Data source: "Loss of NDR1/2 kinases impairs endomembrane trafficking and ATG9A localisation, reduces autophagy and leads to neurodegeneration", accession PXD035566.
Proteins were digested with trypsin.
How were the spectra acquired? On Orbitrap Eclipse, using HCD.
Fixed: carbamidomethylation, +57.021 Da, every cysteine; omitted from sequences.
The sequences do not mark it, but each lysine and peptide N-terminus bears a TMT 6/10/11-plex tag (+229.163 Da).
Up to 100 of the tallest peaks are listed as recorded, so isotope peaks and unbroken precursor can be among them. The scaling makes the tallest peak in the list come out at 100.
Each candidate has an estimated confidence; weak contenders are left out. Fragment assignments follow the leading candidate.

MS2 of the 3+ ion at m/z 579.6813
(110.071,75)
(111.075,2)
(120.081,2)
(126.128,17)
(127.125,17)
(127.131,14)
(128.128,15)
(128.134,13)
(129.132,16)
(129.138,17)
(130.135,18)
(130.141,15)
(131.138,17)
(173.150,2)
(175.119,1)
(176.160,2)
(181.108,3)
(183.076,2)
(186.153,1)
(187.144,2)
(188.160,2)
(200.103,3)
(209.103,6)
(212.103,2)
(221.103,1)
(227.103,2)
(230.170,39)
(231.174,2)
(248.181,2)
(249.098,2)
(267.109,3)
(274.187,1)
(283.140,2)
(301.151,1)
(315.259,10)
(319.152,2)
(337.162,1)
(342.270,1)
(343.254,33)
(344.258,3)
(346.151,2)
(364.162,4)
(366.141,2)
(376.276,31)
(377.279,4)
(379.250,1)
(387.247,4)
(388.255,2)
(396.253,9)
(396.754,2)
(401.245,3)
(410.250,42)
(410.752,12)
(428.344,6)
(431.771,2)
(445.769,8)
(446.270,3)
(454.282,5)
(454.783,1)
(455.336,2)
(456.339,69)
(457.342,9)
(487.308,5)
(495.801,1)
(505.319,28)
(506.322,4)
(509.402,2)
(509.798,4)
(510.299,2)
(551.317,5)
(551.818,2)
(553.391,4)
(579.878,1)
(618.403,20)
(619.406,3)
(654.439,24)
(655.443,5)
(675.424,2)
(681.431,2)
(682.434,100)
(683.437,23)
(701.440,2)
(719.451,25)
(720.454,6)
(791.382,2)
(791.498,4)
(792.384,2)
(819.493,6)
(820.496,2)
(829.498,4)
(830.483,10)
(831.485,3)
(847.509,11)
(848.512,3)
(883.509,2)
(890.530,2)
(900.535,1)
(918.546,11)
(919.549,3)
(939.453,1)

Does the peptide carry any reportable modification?
No modification to report.

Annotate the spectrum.
376.276 [y1+ +K], 505.319 [y2+ +E], 618.403 [y3+ +L], 719.451 [y4+ +T], 847.509 [y5+ +Q], 918.546 [y6+ +A], 343.254 [b1+ +L], 456.339 [b2+ +L], 553.391 [b3+ +P], 682.434 [b4+ +E], 819.493 [b5+ +H], 410.250 [b5++], 890.530 [b6+ +A], 445.769 [b6++], 509.798 [b7++ +Q], 487.308 [y2-H2O+], 701.440 [y4-H2O+], 829.498 [y5-H2O+], 830.483 [y5-NH3+], 900.535 [y6-H2O+], 401.245 [b5-H2O++], 551.317 [b8-H2O++], 315.259 [a1+], 428.344 [a2+], 654.439 [a4+], 791.498 [a5+], 181.108 [internal-HA-CO], 200.103 [internal-AQ], 209.103 [internal-HA], 227.103 [internal-PE], 249.098 [internal-EH-H2O], 267.109 [internal-EH], 283.140 [internal-AQT-H2O], 301.151 [internal-AQT], 337.162 [internal-HAQ], 346.151 [internal-PEH-H2O], 364.162 [internal-PEH], 110.071 [Imm-H], 230.170 [cleaved tag], 126.128 [tag reporter], 127.125 [tag reporter], 127.131 [tag reporter], 128.128 [tag reporter], 128.134 [tag reporter], 129.132 [tag reporter], 129.138 [tag reporter], 130.135 [tag reporter], 130.141 [tag reporter], 131.138 [tag reporter], 111.075 [Imm-H M+1], 231.174 [cleaved tag M+1], 344.258 [b1+ M+1], 377.279 [y1+ M+1], 410.752 [b5++ M+1], 446.270 [b6++ M+1], 457.342 [b2+ M+1], 506.322 [y2+ M+1], 510.299 [b7++ M+1], 551.818 [b8-H2O++ M+1], 619.406 [y3+ M+1], 655.443 [a4+ M+1], 683.437 [b4+ M+1], 720.454 [y4+ M+1], 820.496 [b5+ M+1], 831.485 [y5-NH3+ M+1], 848.512 [y5+ M+1], 919.549 [y6+ M+1]

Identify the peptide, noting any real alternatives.
LLPEHAQTLEK
Assignment confidence: 99%

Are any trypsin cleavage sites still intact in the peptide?
The peptide contains none.

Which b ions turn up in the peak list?
b1, b2, b3, b4, b5, b6 and b7.

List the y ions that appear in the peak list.
y1, y2, y3, y4, y5 and y6.

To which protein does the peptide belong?
40-kDa huntingtin-associated protein (F8a1, Q00558), residues 297 to 307; it is shared, with other genes numbering 1.